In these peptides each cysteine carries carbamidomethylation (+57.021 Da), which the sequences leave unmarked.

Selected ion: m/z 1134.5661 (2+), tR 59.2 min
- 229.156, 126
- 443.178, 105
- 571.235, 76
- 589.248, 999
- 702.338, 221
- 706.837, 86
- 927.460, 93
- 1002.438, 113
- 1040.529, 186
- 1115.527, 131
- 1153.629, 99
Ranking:
1. STYLEVAYLLLNGELPTEDQ - strong, 90%
Modified residues: none | Elemental formula: C102H158N22O36 | Theoretical neutral mass: 2267.1209 Da | Matched intensity: 91% | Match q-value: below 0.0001 | From protein: Citrate synthase (aarA, A0A0D8FWD8) | Species: Ferrimicrobium acidiphilum | Neutral mass: 2267.118 Da | Termini: one end was not made by the enzyme
Fragment ions:
- 229.156, 126 [?]
- 443.178, 105 [internal PTED]
- 571.235, 76 [y5-H2O]
- 589.248, 999 [y5]
- 702.338, 221 [y6]
- 706.837, 86 [?]
- 927.460, 93 [b8]
- 1002.438, 113 [y9]
- 1040.529, 186 [b9]
- 1115.527, 131 [y10]
- 1153.629, 99 [b10]

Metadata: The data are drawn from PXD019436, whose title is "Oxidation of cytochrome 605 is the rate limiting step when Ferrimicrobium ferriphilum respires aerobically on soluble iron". In terms of species, the sample is from Ferrimicrobium acidiphilum DSM 19497. Sample conditions: strain: DSM 19497; material: cells. Digestion protease: trypsin. Instrument: Orbitrap Fusion (fragmentation by HCD).